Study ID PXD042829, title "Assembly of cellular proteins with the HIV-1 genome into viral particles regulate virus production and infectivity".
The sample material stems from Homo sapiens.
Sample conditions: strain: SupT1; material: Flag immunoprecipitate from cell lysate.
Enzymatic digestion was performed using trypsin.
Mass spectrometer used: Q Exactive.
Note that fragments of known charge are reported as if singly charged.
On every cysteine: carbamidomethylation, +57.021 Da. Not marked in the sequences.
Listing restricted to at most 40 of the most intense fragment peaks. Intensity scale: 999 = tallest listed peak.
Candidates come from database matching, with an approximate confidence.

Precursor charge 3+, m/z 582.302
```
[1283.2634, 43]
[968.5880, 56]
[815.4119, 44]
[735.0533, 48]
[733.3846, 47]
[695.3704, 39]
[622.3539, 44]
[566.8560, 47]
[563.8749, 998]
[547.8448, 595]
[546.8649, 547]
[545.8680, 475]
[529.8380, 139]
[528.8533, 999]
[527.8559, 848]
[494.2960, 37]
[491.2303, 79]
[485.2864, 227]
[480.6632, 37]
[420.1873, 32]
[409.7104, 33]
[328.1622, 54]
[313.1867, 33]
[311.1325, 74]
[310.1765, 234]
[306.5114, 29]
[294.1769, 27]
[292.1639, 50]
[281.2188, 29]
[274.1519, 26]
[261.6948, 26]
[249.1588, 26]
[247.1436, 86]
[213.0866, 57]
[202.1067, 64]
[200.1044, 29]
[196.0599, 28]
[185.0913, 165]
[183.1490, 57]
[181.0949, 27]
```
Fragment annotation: y2 = 310.18, y4 = 494.30, y5 = 622.35, b2 = 213.09, y2-H2O = 292.16, y6-NH3 = 733.38, a2 = 185.09
Proposed peptides:
#1 DPIKYSQYQQAIYK (fairly high)
Mods: none
Formula: C81H121N19O24
Monoisotopic mass: 1743.8832 Da
Matched intensity: 10%
Protein: Protein arginine N-methyltransferase 5 (PRMT5, O14744)
Location: 330-343
Neutral mass: 1743.884 Da
Order taken from the database: D1-P2, I3-Q9, A11-I12, Y13-K14